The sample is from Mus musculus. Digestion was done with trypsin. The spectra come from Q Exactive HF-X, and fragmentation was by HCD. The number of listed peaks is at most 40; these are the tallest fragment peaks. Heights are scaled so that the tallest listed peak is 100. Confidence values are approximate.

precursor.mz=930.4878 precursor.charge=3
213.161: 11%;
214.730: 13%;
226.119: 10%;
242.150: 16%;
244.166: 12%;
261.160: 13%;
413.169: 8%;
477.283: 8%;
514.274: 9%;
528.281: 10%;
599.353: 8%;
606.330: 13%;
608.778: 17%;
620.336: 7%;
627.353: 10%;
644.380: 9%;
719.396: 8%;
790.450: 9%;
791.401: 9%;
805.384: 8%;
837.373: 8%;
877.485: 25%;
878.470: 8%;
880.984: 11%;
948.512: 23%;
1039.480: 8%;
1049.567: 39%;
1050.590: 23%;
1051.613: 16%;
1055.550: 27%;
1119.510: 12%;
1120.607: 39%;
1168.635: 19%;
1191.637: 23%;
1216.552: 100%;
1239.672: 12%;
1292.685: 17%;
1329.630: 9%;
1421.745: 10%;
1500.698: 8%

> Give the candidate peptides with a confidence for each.
* LQQEKEWLLAEETAATASAIEAMKK (confidence 0.99)

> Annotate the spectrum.
242.150 (b2), 477.283 (y4), 528.281 (b8++), 599.353 (a5), 606.330 (y5), 620.336 (b10++), 627.353 (b5), 790.450 (y7), 791.401 (b13-NH3++), 877.485 (y8), 948.512 (y9), 1049.567 (y10), 1055.550 (b8), 1120.607 (y11), 1168.635 (b9), 1191.637 (y12), 1239.672 (b10), 1292.685 (y13), 1421.745 (y14)
Probable co-eluting peptide: LFVGNLPPDITEEEMR, 2+, precursor 930.47. Ions: 261.160 (b2), 644.380 (b6), 1216.552 (y10), 1329.630 (y11), 1500.698 (y13)